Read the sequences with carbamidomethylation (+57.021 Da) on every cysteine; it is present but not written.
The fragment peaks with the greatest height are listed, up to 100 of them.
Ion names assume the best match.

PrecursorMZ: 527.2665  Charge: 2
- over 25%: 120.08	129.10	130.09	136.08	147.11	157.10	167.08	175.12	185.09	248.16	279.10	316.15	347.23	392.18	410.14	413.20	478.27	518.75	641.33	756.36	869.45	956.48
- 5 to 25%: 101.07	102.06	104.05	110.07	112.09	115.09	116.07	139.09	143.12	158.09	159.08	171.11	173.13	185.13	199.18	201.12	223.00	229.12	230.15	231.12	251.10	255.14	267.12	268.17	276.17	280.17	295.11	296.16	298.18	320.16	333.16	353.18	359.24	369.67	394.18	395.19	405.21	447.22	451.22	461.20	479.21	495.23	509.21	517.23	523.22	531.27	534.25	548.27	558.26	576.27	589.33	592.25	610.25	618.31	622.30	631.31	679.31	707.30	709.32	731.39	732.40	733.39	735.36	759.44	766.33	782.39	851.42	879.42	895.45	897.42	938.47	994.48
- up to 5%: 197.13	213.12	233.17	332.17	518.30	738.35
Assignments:
m/z 147.11: y1+ +K
m/z 248.16: y2+ +T
m/z 347.23: y3+ +V
m/z 478.27: y4+ +M
m/z 641.33: y5+ +Y
m/z 756.36: y6+ +D
m/z 869.45: y7+ +L
m/z 956.48: y8+ +S
m/z 185.09: b2+ +PS
m/z 298.18: b3+ +L
m/z 413.20: b4+ +D
m/z 576.27: b5+ +Y
m/z 707.30: b6+ +M
m/z 129.10: y1-H2O+
m/z 130.09: y1-NH3+
m/z 230.15: y2-H2O+
m/z 738.35: y6-H2O+
m/z 369.67: y6-H2O++
m/z 938.47: y8-H2O+
m/z 167.08: b2-H2O+
m/z 280.17: b3-H2O+
m/z 395.19: b4-H2O+
m/z 558.26: b5-H2O+
m/z 157.10: a2+
m/z 548.27: a5+
m/z 679.31: a6+
m/z 518.75: prec-NH3++
m/z 173.13: SL-CO internal
m/z 201.12: SL internal
m/z 229.12: LD internal
m/z 231.12: MV internal
m/z 251.10: DY-CO internal
m/z 267.12: YM-CO internal
m/z 279.10: DY internal
m/z 295.11: YM internal
m/z 316.15: SLD internal
m/z 332.17: MVT internal
m/z 392.18: LDY internal
m/z 394.18: YMV internal
m/z 410.14: DYM internal
m/z 479.21: SLDY internal
m/z 495.23: YMVT internal
m/z 509.21: DYMV internal
m/z 523.22: LDYM internal
m/z 104.05: imm M
m/z 136.08: imm Y
Top hit: PSLDYMVTK 99%
Monoisotopic mass: 1052.5212 Da
Intensity explained: 70%
From protein: Carbamoyl-phosphate synthase [ammonia], mitochondrial (CPS1, P31327)
Protein positions: 764-772
Species: Homo sapiens
Observed mass: 1052.518 Da

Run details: The biological source of the sample is Homo sapiens. Experimental condition: material: liver tissue; method: LC-MS/MS, Q Exactive HF. Fragment ions were generated by HCD.